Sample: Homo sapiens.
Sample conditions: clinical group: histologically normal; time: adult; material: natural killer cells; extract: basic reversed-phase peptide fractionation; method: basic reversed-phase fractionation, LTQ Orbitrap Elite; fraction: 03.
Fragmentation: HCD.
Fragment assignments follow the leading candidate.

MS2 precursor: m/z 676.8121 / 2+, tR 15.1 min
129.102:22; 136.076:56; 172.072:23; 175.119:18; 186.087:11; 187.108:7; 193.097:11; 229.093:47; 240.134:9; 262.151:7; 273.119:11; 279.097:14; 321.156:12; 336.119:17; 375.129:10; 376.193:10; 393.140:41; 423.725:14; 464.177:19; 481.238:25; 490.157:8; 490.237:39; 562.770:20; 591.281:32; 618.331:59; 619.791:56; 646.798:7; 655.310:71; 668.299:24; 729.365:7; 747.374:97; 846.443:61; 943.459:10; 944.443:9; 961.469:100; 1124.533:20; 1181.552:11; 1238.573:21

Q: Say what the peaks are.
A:
  136.076 imm. Y
  172.072 b2
  175.119 y1
  229.093 b3
  262.151 y2
  279.097 int(YD)
  336.119 int(GYD)
  376.193 y3
  393.140 int(GGYD)
  423.725 y7++
  481.238 y8++
  490.237 y4
  562.770 y9++
  591.281 y10++
  618.331 y5
  619.791 y11++
  668.299 precursor-NH3++
  729.365 y6-H2O
  747.374 y6
  846.443 y7
  943.459 y8-H2O
  944.443 y8-NH3
  961.469 y8
  1124.533 y9
  1181.552 y10
  1238.573 y11

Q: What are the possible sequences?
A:
1. [+43.0058]-AGGYDVEKNNSR (confidence 0.99)

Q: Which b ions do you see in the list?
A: b2 and b3.

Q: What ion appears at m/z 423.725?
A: The peak at m/z 423.725 comes from y7++, that is, the last 7 residues (VEKNNSR), charge 2+.

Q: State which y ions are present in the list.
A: y1, y2, y3, y4, y5, y6, y7, y8, y9, y10 and y11.

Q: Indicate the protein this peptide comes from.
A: Histone H1.5 (H1-5, P16401), residues 71 to 82.